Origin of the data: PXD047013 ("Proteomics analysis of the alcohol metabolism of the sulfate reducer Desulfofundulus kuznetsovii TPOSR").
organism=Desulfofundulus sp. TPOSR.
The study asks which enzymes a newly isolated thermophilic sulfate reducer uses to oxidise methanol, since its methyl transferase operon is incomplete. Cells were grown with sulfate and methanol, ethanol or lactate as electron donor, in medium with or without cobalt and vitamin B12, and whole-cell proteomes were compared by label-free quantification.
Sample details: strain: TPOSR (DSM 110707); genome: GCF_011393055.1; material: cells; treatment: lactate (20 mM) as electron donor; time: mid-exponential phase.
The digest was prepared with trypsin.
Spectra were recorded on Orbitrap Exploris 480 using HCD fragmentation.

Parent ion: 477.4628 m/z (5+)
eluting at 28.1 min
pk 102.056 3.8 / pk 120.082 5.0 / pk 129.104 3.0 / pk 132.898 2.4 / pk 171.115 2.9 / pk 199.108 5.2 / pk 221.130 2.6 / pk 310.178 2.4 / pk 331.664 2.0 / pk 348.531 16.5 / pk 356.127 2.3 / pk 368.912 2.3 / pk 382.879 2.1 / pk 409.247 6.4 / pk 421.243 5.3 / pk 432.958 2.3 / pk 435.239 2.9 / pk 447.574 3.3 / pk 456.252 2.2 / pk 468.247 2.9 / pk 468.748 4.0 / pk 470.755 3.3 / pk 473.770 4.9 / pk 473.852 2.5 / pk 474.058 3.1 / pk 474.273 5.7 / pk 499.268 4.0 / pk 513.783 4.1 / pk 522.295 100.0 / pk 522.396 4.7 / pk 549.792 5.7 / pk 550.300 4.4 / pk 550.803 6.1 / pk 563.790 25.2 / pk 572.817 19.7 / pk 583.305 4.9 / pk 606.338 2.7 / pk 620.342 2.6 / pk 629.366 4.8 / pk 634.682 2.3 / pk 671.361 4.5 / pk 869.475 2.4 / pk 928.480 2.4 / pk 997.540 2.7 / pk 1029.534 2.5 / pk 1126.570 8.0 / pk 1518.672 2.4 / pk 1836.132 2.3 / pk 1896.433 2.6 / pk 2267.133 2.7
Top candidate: PTQMARALAGEITPEMKRVAGR [fairly confident, 90%]
PTMs: none; Monoisotopic mass: 2382.2624 Da; Precursor error: +6.4 ppm; Intensity explained: 70%; Backbone bonds with an ion: 9 of 21; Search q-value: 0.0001; Protein match: Phosphomethylpyrimidine synthase (SAMN02745219_03344, A0A1M6M6L5); Precursor neutral mass: 2382.278 Da
Interpreted peaks: {"102.056": "imm. E", "171.115": "a2", "199.108": "b2", "348.531": "y9+++", "409.247": "y7++", "435.239": "b8++", "470.755": "b9++", "473.770": "y8++", "473.852": "precursor-H2O^5", "474.058": "precursor-NH3^5", "474.273": "y8++ M+1", "499.268": "b10++", "513.783": "y9-NH3++", "522.295": "y9++", "563.790": "b11++", "572.817": "y10++", "629.366": "y11++", "869.475": "b8", "997.540": "b10", "1126.570": "b11"}